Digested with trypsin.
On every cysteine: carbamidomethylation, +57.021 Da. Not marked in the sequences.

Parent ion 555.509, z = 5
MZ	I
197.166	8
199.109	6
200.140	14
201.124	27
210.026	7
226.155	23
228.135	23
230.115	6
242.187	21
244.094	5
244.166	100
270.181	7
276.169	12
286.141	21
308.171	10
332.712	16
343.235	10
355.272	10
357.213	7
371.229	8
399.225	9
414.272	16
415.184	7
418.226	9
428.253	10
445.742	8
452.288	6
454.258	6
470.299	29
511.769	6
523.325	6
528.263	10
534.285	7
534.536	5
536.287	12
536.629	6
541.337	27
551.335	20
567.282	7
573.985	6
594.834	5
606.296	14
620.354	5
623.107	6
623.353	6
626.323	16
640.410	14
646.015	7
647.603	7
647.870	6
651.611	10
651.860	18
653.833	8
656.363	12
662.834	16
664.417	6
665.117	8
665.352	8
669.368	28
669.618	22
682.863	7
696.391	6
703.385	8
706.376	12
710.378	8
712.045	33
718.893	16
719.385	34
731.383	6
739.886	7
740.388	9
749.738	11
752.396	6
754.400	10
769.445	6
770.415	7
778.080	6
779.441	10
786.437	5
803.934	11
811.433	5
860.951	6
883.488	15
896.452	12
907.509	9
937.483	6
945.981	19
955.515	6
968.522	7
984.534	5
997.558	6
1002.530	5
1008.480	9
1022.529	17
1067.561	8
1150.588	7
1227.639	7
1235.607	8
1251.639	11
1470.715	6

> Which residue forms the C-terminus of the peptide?
Lysine, written K.

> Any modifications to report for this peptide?
Nope.

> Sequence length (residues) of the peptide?
Peptide length = 25 residues.

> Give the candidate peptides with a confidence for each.
* VADIKIPTSEIKNITQDQDIHAVPK (confidence 99%)

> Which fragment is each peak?
244.166  y2
712.045  y19(3+)
470.299  DIKI internal
226.155  y2-H2O
286.141  b3
551.335  y5
1022.529  y9
626.323  y11(2+)
414.272  y4
332.712  y6(2+)
640.410  b6
276.169  y5(2+)
656.363  PTSEIK internal
536.287  y14(3+)
803.934  y14(2+)
749.738  y20(3+)
1251.639  y11
779.441  y7
355.272  IKI internal
428.253  ADIK internal
343.235  y3
308.171  HAV internal
907.509  y8
740.388  y13(2+) iso1
399.225  b4
371.229  a4
445.742  y8-NH3(2+)
1067.561  y19(2+)
357.213  DIK internal
1150.588  y10
415.184  PTSE internal
739.886  y13(2+)
567.282  y10-NH3(2+)
646.015  y17(3+)
968.522  y17(2+)
682.863  y12(2+)
454.258  y8(2+)
573.985  y15(3+)
664.417  y6
511.769  y9(2+)

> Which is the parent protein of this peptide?
UPF0457 protein SAV2173 (SAV2173, Q931G8), residues 18 to 42.

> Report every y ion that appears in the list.
y2, y3, y4, y5, y6, y7, y8, y9, y10, y11, y12, y13, y14, y15, y17, y19 and y20.